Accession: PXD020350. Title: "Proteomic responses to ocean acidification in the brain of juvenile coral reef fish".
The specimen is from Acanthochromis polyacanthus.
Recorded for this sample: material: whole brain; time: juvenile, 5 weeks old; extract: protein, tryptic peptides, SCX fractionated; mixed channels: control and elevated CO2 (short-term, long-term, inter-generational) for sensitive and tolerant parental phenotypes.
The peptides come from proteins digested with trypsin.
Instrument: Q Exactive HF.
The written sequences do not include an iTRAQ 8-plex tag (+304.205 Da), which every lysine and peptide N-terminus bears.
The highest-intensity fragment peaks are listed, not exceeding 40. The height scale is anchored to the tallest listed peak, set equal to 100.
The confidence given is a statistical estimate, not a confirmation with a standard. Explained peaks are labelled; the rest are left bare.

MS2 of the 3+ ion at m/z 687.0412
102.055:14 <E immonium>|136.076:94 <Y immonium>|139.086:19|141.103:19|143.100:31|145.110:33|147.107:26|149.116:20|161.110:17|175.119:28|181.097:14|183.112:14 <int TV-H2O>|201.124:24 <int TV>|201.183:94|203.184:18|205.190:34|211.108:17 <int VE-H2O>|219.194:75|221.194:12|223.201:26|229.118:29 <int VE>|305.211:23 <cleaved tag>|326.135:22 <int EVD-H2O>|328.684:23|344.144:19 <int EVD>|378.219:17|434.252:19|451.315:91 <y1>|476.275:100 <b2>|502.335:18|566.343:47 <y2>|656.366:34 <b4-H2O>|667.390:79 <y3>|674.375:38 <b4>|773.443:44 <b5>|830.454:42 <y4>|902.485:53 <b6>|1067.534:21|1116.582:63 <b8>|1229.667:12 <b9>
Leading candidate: GNPTVEVDLYTDK
Probability: 0.99
Other candidates: n/a
Chemical formula: C77[13C]14H147N21[15N]2O30
Error: -3.7 ppm
Explained intensity: 60%
Bond coverage: 9 of 12
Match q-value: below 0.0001
Precursor neutral mass: 2058.102 Da
Residues the ladder does not order: G1-N2, P3-T4, V7-D8